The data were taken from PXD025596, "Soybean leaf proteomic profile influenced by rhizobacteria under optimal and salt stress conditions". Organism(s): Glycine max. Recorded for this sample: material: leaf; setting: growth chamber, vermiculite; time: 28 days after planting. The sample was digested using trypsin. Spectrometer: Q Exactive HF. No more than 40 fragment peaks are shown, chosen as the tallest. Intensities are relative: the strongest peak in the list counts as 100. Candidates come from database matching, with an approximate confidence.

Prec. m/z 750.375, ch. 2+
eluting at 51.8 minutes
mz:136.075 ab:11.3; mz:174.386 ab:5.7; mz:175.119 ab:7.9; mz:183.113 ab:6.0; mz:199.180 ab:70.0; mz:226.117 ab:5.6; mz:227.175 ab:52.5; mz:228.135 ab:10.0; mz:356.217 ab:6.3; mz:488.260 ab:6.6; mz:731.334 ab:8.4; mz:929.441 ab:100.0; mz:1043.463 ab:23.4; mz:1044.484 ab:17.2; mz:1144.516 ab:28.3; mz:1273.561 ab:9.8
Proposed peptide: LLETNPTNENQAR, 99%
Modified residues: none; Calculated monoisotopic mass: 1498.7376 Da; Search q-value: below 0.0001; Observed mass: 1498.735 Da; Order not shown by the fragments: T4-N5, P6-T7, N8-E9, N10-A12
Assignments:
mz:136.075 ab:11.3 <unknown>; mz:174.386 ab:5.7 <unknown>; mz:175.119 ab:7.9 <y1+>; mz:183.113 ab:6.0 <unknown>; mz:199.180 ab:70.0 <a2+>; mz:226.117 ab:5.6 <unknown>; mz:227.175 ab:52.5 <b2+>; mz:228.135 ab:10.0 <unknown>; mz:356.217 ab:6.3 <b3+>; mz:488.260 ab:6.6 <y4+>; mz:731.334 ab:8.4 <y6+>; mz:929.441 ab:100.0 <y8+>; mz:1043.463 ab:23.4 <unknown>; mz:1044.484 ab:17.2 <unknown>; mz:1144.516 ab:28.3 <y10+>; mz:1273.561 ab:9.8 <y11+>